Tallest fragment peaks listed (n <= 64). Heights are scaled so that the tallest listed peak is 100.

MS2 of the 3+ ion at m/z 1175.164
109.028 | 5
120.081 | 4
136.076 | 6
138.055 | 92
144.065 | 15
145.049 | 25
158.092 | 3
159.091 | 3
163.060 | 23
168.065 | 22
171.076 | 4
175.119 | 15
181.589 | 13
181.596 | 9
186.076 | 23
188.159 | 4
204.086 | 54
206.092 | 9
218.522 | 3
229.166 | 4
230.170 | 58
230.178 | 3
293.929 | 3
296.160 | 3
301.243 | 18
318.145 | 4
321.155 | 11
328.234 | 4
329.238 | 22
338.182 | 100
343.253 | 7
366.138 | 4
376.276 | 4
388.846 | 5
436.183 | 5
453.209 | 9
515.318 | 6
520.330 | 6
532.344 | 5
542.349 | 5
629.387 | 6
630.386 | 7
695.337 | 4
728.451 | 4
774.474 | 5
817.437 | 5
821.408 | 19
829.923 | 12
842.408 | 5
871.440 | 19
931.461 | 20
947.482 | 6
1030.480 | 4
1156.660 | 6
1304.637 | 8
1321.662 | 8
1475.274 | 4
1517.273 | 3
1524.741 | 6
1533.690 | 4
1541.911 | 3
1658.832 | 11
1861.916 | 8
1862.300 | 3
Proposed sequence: [+229.1629]-VWN[+1864.6342]STFIEDYR, probability 90%
Modifications: a TMT 6/10/11-plex tag on the N-terminus and an N-glycan of composition HexNAc2Hex9 on N3
Elemental formula: C144[13C]4H228N19[15N]O77
Intensity explained: 70%
Cleavages seen: 8 of 10
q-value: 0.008
Observed mass: 3522.470 Da
Order not shown by the fragments: S4-T5, I7-E8
Peak assignments:
120.08,Imm-F
136.08,Imm-Y
138.06,oxonium HexNAc fragment
144.07,oxonium HexNAc fragment
158.09,y1-NH3
159.09,Imm-W
168.07,oxonium HexNAc-2H2O
175.12,y1
186.08,oxonium HexNAc-H2O
204.09,oxonium HexNAc
230.17,tag ion
301.24,a1
321.16,y2-NH3
329.24,b1
338.18,y2
366.14,oxonium HexHexNAc
436.18,y3-NH3
453.21,y3
515.32,b2
695.34,y5
817.44,b5
829.92,Y0^2
842.41,y6
931.46,Y1^2
947.48,b6-NH3
1030.48,y8
1304.64,b9-NH3
1321.66,b9
1658.83,Y0
1861.92,Y1

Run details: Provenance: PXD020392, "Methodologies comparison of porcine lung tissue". Taxon: Sus scrofa domesticus. Sample details: material: lung tissue; tmt mix: control and hydrogen sulfide inhalation lung samples; fraction: fraction 4. For digestion, trypsin was used. Instrument: Orbitrap Fusion Lumos; fragmentation: HCD.